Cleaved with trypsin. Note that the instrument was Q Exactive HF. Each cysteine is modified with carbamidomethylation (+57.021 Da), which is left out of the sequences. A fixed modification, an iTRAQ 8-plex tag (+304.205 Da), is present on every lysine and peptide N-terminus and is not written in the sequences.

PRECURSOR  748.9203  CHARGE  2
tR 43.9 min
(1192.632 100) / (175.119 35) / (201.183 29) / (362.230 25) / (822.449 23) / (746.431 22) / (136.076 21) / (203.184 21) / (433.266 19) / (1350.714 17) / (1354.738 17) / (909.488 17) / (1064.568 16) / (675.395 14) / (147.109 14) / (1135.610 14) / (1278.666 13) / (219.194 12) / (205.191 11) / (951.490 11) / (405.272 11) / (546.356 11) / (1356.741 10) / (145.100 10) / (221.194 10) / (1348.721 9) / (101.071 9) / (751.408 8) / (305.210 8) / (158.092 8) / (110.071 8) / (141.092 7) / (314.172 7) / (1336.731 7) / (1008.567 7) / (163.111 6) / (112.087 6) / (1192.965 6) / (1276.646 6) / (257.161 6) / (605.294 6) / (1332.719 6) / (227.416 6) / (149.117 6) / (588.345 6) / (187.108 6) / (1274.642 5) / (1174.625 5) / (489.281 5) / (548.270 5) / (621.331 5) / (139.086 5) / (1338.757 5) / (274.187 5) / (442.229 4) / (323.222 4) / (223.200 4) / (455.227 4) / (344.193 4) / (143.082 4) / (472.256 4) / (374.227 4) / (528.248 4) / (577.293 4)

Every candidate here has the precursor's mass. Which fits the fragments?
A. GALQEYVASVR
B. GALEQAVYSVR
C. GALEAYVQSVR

Chosen: C (GALEAYVQSVR).

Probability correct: 0.99
Assigned peaks: y1 175.119, y2 274.187, y4 489.281, y5 588.345, y6 751.408, y7 822.449, y8 951.490, y9 1064.568, y10 1135.610, b1 362.230, b2 433.266, b3 546.356, b4 675.395, b5 746.431, b6 909.488, b7 1008.567, y1-NH3 158.092, y2-NH3 257.161, y3-NH3 344.193, y4-NH3 472.256, a2 405.272, internal ALE 314.172, imm Q 101.071, imm R-NH3 112.087, imm Y 136.076, whole tag 305.210